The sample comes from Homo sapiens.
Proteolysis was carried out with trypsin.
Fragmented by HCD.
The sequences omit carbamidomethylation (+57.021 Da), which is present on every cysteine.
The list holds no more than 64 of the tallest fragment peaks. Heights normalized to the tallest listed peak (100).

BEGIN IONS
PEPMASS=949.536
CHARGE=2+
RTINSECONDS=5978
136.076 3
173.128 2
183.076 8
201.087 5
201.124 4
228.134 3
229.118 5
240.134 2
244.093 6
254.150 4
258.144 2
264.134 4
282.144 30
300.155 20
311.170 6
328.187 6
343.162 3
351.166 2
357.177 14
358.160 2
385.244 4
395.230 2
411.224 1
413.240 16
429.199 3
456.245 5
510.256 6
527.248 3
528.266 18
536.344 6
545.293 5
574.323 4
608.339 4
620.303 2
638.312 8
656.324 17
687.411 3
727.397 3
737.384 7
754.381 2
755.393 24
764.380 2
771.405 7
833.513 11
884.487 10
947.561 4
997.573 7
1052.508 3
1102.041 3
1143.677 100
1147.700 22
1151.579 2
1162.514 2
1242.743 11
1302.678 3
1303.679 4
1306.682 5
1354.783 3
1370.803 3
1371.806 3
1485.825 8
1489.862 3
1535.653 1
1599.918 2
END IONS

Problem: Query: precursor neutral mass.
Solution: The calculation (m/z − 1.00728) × 2 returns 1897.057 Da.

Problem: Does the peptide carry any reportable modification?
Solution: Yes. Modification list: acetylation on the N-terminus.

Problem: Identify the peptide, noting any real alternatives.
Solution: [Acetyl]-GTVLDQVPVNPSLYLIK
ID confidence: 99%

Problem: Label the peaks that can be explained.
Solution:
136.076 imm(Y)
173.128 TV-CO internal
183.076 b2-H2O
201.087 b2
201.124 TV internal
228.134 QV internal
229.118 LD internal
244.093 DQ internal
282.144 b3-H2O
300.155 b3
311.170 PVN internal
328.187 VLD internal
343.162 DQV internal
357.177 LDQ internal
385.244 a4
395.230 b4-H2O
413.240 b4
456.245 VLDQ internal
510.256 b5-H2O
528.266 b5
536.344 y4
574.323 PSLYL internal
608.339 PVNPSL internal
638.312 b6-H2O
656.324 b6
687.411 PSLYLI internal
727.397 a7
737.384 b7-H2O
755.393 b7
833.513 y7
947.561 y8
1143.677 y10
1242.743 y11
1370.803 y12
1371.806 y12 13C
1485.825 y13

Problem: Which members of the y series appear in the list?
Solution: y4, y7, y8, y10, y11, y12 and y13.

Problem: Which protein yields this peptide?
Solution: Spindlin-1 (SPIN1, Q9Y657), residues 74 to 90; it is shared, with other genes numbering 1.